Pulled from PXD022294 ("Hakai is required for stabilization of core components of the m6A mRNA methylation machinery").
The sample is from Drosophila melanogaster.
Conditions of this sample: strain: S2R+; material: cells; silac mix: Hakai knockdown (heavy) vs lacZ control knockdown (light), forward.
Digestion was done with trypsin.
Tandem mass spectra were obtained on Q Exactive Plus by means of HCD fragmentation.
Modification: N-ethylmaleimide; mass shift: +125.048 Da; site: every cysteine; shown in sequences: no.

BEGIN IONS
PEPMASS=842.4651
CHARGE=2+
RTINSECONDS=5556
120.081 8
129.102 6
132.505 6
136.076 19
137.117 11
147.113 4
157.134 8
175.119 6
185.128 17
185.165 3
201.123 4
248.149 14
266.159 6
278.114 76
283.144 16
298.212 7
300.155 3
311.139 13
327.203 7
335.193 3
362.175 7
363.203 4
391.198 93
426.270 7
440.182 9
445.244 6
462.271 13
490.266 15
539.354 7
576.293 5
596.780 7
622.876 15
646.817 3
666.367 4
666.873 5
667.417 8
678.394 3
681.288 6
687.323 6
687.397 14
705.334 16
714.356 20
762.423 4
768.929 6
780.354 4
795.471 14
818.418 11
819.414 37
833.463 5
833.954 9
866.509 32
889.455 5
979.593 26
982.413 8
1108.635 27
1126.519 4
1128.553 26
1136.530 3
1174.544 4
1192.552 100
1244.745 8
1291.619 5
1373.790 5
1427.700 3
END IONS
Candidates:
  FYEK(+8)EIAQQLQLR(+10)	99%
Molecular formula: C64[13C]12H120N14[15N]6O22; Precursor mass error: +2.7 ppm; Matched intensity: 43%; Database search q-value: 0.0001; Protein's organism: Drosophila melanogaster
Peak assignments:
ion	m/z
y7	866.509
y9	1108.635
b9-NH3	1128.553
y8	979.593
Y immonium	136.076
y1	185.128
b5	705.334
a2	283.144
y10^2	622.876
y6	795.471
internal EK(+8)-H2O	248.149
y11^2	687.397
b2	311.139
b6	818.418
b3	440.182
precursor-NH3^2	833.954
y5	667.417
y10	1244.745
F immonium	120.081
y4	539.354
y3	426.270
y2	298.212
y12^2	768.929
b5-H2O	687.323
internal EK(+8)	266.159
y11	1373.790
b7	889.455
b4	576.293
precursor-H2O^2	833.463
y11-H2O^2	678.394